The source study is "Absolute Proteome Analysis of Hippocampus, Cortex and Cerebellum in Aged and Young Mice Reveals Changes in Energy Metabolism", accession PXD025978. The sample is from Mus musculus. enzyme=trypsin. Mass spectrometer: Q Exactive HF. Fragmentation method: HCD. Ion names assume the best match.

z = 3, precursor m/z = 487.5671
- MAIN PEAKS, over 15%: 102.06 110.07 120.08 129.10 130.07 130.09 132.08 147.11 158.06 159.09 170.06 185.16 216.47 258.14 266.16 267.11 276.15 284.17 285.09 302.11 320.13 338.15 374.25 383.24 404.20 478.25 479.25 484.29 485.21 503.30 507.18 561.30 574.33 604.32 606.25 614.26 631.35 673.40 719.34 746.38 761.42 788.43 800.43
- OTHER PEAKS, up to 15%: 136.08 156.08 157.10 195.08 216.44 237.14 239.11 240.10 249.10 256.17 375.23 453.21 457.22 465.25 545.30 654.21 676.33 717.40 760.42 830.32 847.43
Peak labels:
y1 +K	147.11
y2 +H	284.17
y3 +V	383.24
y4 +T	484.29
y5 +F	631.35
y6 +D	746.38
y7 +T	847.43
b2 +HE	267.11
b3 +A	338.15
b4 +F	485.21
b5 +E	614.26
y1-H2O	129.10
y1-NH3	130.09
y2-H2O	266.16
b2-H2O	249.10
b3-H2O	320.13
a2	239.11
a4	457.22
Imm-E	102.06
Imm-H	110.07
Imm-F	120.08
Candidate: HEAFETDFTVHK
Match confidence: high, 99%
Calculated monoisotopic mass: 1459.6732 Da | Explained intensity: 44% | Bond coverage: 10 of 11 | Protein match: Spectrin alpha chain, non-erythrocytic 1 (Sptan1, P16546) | Position in protein: 1912-1923 | Protein's organism: Mus musculus | Order not fixed by the main ion series: H1-E2